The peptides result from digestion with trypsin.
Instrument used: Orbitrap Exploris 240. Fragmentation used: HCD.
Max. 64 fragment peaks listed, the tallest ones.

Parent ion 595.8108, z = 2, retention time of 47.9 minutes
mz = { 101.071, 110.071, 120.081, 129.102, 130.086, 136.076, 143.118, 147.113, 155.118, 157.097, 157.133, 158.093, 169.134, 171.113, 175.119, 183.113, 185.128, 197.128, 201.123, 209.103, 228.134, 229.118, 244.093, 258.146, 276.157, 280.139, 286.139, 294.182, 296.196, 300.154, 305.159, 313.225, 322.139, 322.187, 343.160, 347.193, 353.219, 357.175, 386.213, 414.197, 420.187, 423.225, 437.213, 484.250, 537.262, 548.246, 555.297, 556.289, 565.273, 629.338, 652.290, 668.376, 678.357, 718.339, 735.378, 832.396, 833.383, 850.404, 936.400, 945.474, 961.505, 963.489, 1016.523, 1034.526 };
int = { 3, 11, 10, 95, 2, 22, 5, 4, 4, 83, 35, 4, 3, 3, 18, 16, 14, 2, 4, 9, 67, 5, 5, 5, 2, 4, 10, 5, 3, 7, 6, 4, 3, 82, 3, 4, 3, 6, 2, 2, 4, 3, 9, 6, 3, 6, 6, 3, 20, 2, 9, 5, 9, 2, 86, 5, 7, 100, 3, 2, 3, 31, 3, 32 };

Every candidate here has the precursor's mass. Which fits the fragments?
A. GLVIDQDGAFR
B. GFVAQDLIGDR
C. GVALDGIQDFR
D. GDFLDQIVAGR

C, i.e. GVALDGIQDFR. Totals of matched b and y ions: 5 for A, 2 for B, 11 for C and 3 for D.

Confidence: secure
Peak identities: 101.071 = immonium Q, 120.081 = immonium F, 129.102 = a(2), 143.118 = int VA-CO, 157.097 = b(2), 157.133 = int AL-CO, 158.093 = y(1)-NH3, 171.113 = int VA, 175.119 = y(1), 185.128 = int AL, 201.123 = int LD-CO, 228.134 = b(3), 229.118 = int LD, 244.093 = int QD, 286.139 = int LDG, 300.154 = int ALD, 305.159 = y(2)-NH3, 322.187 = y(2), 357.175 = int IQD, 414.197 = int DGIQ, 420.187 = y(3)-NH3, 437.213 = y(3), 548.246 = y(4)-NH3, 565.273 = y(4), 678.357 = y(5), 735.378 = y(6), 832.396 = y(7)-H2O, 833.383 = y(7)-NH3, 850.404 = y(7), 945.474 = y(8)-H2O, 963.489 = y(8), 1034.526 = y(9)